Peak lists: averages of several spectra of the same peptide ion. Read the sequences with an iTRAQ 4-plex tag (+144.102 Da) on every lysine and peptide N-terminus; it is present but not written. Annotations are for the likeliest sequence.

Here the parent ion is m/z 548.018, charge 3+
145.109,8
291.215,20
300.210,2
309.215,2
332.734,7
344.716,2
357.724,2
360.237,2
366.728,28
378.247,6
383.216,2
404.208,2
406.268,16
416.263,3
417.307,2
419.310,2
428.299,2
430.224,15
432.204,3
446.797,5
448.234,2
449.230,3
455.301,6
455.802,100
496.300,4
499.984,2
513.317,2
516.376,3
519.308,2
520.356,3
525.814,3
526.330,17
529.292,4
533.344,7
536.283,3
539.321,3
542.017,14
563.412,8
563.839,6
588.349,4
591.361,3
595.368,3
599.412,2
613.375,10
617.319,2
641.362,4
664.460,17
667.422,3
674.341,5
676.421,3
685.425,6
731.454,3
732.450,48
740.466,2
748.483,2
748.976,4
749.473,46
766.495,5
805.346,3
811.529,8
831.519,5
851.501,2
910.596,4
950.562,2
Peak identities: {"291.22": "y1 +K", "563.41": "y2 +K", "664.46": "y3 +T", "332.73": "y3++", "811.53": "y4 +F", "406.27": "y4++", "910.60": "y5 +V", "455.80": "y5++", "513.32": "y6++ +D", "563.84": "y7++ +T", "613.38": "y8++ +V", "417.31": "b1 +K", "516.38": "b2 +V", "309.22": "b3++ +T", "732.45": "b4 +D", "366.73": "b4++", "831.52": "b5 +V", "416.26": "b5++", "676.42": "b8++ +FTK", "446.80": "y5-H2O++", "599.41": "b3-H2O", "300.21": "b3-H2O++", "357.72": "b4-H2O++", "542.02": "parent-H2O+++", "145.11": "cleaved tag"}
Call: KVTDVFTKK
P(correct): 0.99
Modifications: only the fixed ones | Chemical formula: C65[13C]12H132N16[15N]4O18 | Theoretical neutral mass: 1641.0312 Da | Share of listed intensity explained: 62% | Bond coverage: 8 of 8 | Organism: Plasmodium falciparum | Residues whose order the peaks leave open: none

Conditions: Derived from Plasmodium falciparum. Fragmentation by HCD.